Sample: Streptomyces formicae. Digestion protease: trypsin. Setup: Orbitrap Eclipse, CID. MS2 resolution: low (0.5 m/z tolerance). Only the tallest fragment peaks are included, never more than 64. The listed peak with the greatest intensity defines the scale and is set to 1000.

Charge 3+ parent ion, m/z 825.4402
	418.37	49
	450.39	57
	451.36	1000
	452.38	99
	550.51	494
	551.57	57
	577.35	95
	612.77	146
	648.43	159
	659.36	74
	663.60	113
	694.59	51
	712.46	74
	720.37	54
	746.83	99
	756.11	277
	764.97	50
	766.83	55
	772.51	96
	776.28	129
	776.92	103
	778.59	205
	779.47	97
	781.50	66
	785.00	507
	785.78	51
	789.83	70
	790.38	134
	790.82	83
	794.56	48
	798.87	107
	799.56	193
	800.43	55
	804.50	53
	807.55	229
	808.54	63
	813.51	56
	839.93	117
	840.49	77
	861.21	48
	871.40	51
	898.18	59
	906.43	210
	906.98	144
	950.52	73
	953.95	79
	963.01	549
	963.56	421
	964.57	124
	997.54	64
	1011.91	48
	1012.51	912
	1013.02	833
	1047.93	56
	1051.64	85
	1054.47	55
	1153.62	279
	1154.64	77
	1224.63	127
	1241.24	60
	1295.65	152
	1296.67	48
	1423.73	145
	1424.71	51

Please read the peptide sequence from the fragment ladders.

At charge 3+, a precursor m/z of 825.4402 gives a neutral mass of 2473.299 Da.

From the C-terminus, the y series, with water plus one proton (19.018) as its origin:
y1 451.36: +432.34 = K(+304.21)
y2 550.51: +99.15 = V
y3 663.60: +113.09 = L/I
y4 778.59: +114.99 = D
y5 964.57: +185.98 = W
y6 1051.64: +87.07 = S
Delta (MH+ - last y): 1422.67 = a gap of unknown composition

b series read N-terminus first; origin at a proton (1.007):
b1 418.37: +417.36 = L/I with the terminal +304.21
b? 997.54: +579.17 = a mass that would fit F + K(+304.21), or K(+304.21) + M(+15.99)
b? 1054.47: +56.93 = G
b? 1153.62: +99.15 = V
b? 1224.63: +71.01 = A
b? 1295.65: +71.02 = A
b? 1423.73: +128.08 = Q

Reading, N- to C-terminus: (+304.21)-L{579.17}GVAAQSWDLVK(+304.21) (unresolved stretches are given as masses). Mass does not tell L from I, so L stands for either.

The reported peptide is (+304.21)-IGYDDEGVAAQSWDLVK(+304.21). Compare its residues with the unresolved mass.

579.17 = GYDDE (calculated 579.181)
The whole peptide comes to 2473.299 Da, against 2473.299 measured.

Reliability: 0.99
Fragment ions: 418.37 = b1, 451.36 = y1, 452.38 = y1 M+1, 550.51 = y2, 551.57 = y2 M+1, 577.35 = b8++, 612.77 = b9++, 648.43 = b10++, 663.60 = y3, 712.46 = b11++, 746.83 = b12-H2O++, 756.11 = b12++, 778.59 = y4, 779.47 = y4 M+1, 839.93 = b13-H2O++, 906.43 = b14++, 953.95 = b15-H2O++, 963.01 = b15++, 964.57 = y5, 997.54 = b6, 1012.51 = b16++, 1051.64 = y6, 1054.47 = b7, 1153.62 = b8, 1154.64 = b8 M+1, 1224.63 = b9, 1295.65 = b10, 1296.67 = b10 M+1, 1423.73 = b11, 1424.71 = b11 M+1